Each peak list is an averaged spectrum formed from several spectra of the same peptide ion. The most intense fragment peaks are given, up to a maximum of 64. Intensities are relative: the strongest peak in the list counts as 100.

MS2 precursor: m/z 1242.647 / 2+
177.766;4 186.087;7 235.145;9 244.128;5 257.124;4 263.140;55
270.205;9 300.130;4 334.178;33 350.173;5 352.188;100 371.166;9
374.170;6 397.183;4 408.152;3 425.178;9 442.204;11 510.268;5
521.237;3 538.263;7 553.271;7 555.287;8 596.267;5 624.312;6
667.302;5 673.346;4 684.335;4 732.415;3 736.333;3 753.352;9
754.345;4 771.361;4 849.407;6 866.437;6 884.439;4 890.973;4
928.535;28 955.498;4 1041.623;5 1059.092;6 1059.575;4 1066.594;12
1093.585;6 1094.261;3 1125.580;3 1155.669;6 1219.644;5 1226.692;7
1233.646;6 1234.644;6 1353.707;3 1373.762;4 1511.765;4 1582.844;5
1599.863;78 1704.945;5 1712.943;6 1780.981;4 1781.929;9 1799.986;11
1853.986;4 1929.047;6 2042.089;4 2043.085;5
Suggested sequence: NANAALESLPEFAN(deam)LPVEELITK
How sure: 95%
Elemental formula: C111H178N26O38
Theoretical neutral mass: 2483.2795 Da
Share of listed intensity explained: 25%
Backbone bonds with an ion: 11 of 22
Organism: Escherichia coli
Order not shown by the fragments: N1-A2, P10-N14, P16-V17, E18-K23
Identified fragments: y8 928.535; b5 442.204; b4 371.166; b8-H2O 753.352; b5-NH3 425.178; b6 555.287; b6-NH3 538.263; b2 186.087; int PEF 374.170; b9-H2O 866.437; precursor-H2O^2 1233.646; b7-NH3 667.302; y9 1041.623; y18 2043.085; y14-H2O 1582.844; b8 771.361; int ANA 257.124; b9 884.439; b7 684.335; b3 300.130; b8-H2O M+1 754.345; y6 732.415

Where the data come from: The biological source of the sample is Escherichia coli. MS/MS fragmentation: HCD.